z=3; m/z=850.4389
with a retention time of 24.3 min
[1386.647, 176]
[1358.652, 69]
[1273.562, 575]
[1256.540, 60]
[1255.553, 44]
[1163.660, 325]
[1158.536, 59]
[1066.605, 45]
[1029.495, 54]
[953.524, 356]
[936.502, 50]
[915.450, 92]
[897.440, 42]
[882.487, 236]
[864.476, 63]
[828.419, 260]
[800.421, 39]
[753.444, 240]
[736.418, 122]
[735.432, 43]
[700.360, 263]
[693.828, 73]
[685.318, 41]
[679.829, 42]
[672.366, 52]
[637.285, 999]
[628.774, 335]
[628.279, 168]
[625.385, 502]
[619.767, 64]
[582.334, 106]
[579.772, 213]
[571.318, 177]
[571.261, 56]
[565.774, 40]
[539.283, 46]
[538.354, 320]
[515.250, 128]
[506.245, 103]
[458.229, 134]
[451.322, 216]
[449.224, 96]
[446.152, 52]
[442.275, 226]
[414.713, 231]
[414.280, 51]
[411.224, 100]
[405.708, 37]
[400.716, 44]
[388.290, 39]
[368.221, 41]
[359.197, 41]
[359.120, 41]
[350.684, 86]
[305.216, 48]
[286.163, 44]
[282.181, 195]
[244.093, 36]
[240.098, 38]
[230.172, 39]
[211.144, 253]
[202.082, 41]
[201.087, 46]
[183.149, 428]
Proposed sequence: [TMTpro]-HEEQSNEDIPIAEQSSK[TMTpro]
Match probability: 99%
PTMs: a TMTpro tag on the N-terminus and a TMTpro tag on K17 | Molecular formula: C95[13C]14H175N25[15N]4O40 | Theoretical neutral mass: 2548.2902 Da | Mass error: +1.8 ppm | Intensity explained: 96% | Cleavages seen: 16 of 16 | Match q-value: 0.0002 | Source protein: TP53-binding protein 1 (TP53BP1, Q12888) | Organism: Homo sapiens | Order taken from the database: none
Peaks accounted for: 451.322: y1, 538.354: y2, 625.385: y3, 753.444: y4, 882.487: y5, 953.524: y6, 1066.605: y7, 1163.660: y8, 582.334: y8++, 442.275: b1, 571.318: b2, 286.163: b2++, 700.360: b3, 350.684: b3++, 828.419: b4, 414.713: b4++, 915.450: b5, 458.229: b5++, 1029.495: b6, 515.250: b6++, 1158.536: b7, 579.772: b7++, 1273.562: b8, 637.285: b8++, 1386.647: b9, 693.828: b9++, 735.432: y4-H2O, 736.418: y4-NH3, 368.221: y4-H2O++, 864.476: y5-H2O, 936.502: y6-NH3, 405.708: b4-H2O++, 897.440: b5-H2O, 449.224: b5-H2O++, 506.245: b6-H2O++, 571.261: b7-NH3++, 1255.553: b8-H2O, 1256.540: b8-NH3, 628.279: b8-H2O++, 628.774: b8-NH3++, 685.318: b9-NH3++, 414.280: a1, 672.366: a3, 800.421: a4, 1358.652: a9, 183.149: int. IP-CO, 201.087: int. AE, 202.082: int. SN, 211.144: int. IP, 244.093: int. NE, 282.181: int. PIA, 359.120: int. NED, 411.224: int. PIAE, 446.152: int. SNED, 539.283: int. PIAEQ, 305.216: whole tag

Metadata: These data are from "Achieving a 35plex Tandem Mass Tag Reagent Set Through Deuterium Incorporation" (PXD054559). The specimen is from Homo sapiens. For digestion, trypsin was used. Fragmentation | HCD.